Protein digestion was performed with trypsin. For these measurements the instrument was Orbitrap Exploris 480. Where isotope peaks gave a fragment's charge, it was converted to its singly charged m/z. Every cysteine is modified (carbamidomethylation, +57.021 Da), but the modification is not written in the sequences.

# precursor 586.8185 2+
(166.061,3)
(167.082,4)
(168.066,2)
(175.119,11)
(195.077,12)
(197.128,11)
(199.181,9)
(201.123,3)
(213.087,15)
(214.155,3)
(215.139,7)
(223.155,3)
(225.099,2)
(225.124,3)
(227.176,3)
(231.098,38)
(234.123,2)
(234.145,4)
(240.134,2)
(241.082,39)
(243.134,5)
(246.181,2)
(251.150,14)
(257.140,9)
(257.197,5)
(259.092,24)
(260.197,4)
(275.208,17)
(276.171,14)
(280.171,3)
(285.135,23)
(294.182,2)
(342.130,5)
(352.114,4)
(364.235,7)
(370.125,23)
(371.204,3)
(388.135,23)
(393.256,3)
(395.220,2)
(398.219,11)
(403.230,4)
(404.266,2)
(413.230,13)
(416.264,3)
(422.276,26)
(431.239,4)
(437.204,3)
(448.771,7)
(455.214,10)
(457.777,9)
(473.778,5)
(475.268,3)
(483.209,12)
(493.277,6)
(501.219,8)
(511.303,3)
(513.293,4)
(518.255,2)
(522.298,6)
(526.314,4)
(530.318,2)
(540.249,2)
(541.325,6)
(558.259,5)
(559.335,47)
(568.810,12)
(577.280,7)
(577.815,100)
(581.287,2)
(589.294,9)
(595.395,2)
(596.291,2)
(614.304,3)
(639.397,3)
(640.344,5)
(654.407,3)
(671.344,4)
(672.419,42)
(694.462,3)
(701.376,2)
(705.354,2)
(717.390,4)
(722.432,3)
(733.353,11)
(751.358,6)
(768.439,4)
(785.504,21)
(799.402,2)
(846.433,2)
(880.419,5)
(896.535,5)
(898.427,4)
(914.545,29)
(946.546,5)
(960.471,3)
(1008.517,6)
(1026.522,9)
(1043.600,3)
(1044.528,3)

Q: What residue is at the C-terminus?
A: It is lysine (K).

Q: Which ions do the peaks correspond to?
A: 275.208 -> y2, 422.276 -> y3, 559.335 -> y4, 280.171 -> y4(2+), 672.419 -> y5, 785.504 -> y6, 393.256 -> y6(2+), 914.545 -> y7, 457.777 -> y7(2+), 522.298 -> y8(2+), 259.092 -> b2, 388.135 -> b3, 501.219 -> b4, 614.304 -> b5, 751.358 -> b6, 898.427 -> b7, 1026.522 -> b8, 257.197 -> y2-H2O, 404.266 -> y3-H2O, 541.325 -> y4-H2O, 896.535 -> y7-H2O, 448.771 -> y7-H2O(2+), 513.293 -> y8-H2O(2+), 241.082 -> b2-H2O, 370.125 -> b3-H2O, 483.209 -> b4-H2O, 596.291 -> b5-H2O, 733.353 -> b6-H2O, 880.419 -> b7-H2O, 1008.517 -> b8-H2O, 231.098 -> a2, 577.815 -> precursor-H2O(2+), 199.181 -> II-CO internal, 215.139 -> EI-CO internal, 223.155 -> IH-CO internal, 225.124 -> EI-H2O internal, 227.176 -> II internal, 243.134 -> EI internal, 251.150 -> IH internal, 257.140 -> HF-CO internal, 276.171 -> FK internal, 285.135 -> HF internal, 364.235 -> IIH internal, 398.219 -> IHF internal, 413.230 -> HFK internal, 493.277 -> EIIH internal, 511.303 -> IIHF internal, 526.314 -> IHFK internal

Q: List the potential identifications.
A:
#1 EEEIIHFKK (0.99)

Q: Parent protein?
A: DNA repair protein RAD50 (RAD50, Q92878), residues 1082 to 1090.

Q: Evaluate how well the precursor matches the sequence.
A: The calculated m/z comes out at 586.8191, for an error of -1.1 ppm.

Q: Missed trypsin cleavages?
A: After K8; 1 in total.